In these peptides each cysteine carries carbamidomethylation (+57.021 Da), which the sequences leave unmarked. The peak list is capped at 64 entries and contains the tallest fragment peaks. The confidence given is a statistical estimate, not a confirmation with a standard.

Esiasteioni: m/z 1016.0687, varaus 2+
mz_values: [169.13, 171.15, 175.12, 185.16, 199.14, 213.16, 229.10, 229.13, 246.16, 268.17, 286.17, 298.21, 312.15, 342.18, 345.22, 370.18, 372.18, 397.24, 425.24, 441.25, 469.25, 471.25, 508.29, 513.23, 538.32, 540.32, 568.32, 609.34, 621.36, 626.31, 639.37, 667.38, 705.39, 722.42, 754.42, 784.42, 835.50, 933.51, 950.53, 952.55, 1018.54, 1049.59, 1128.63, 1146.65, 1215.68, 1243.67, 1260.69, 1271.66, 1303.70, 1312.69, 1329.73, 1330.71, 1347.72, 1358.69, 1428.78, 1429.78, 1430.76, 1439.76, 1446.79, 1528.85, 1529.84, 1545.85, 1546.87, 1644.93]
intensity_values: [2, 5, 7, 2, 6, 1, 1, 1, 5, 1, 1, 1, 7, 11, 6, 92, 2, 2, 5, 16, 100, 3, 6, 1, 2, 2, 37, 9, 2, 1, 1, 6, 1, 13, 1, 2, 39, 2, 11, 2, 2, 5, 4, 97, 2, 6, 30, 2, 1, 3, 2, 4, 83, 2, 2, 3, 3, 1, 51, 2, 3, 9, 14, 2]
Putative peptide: CIIVVVSNPVDILTYVAR - near certain
Chemical formula: C92H155N23O26S | Theoretical neutral mass: 2030.1234 Da | Intensity explained: 59% | Bond coverage: 15 of 17 | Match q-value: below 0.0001 | Observed mass: 2030.123 Da | Order not shown by the fragments: C1-I3
Fragment matches: 171.15 [int. VV-CO], 175.12 [y1], 185.16 [int. IV-CO], 199.14 [int. VV], 213.16 [int. IV], 229.13 [y2-NH3], 246.16 [y2], 268.17 [int. VVS-H2O], 286.17 [int. VVS], 298.21 [int. VVV], 312.15 [int. PVD], 345.22 [y3], 425.24 [int. PVDI], 508.29 [y4], 538.32 [int. PVDIL], 609.34 [y5], 639.37 [int. PVDILT], 705.39 [y6-NH3], 722.42 [y6], 835.50 [y7], 950.53 [y8], 1049.59 [y9], 1128.63 [y10-H2O], 1146.65 [y10], 1243.67 [y11-NH3], 1260.69 [y11], 1347.72 [y12], 1428.78 [y13-H2O], 1429.78 [y13-H2O+i], 1446.79 [y13], 1545.85 [y14], 1546.87 [y14+i], 1644.93 [y15]

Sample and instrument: Sample species: Schistosoma mansoni. Sample details: material: male head; time: adult, 45 days after mouse infection; sex: male. The proteins had been digested by trypsin.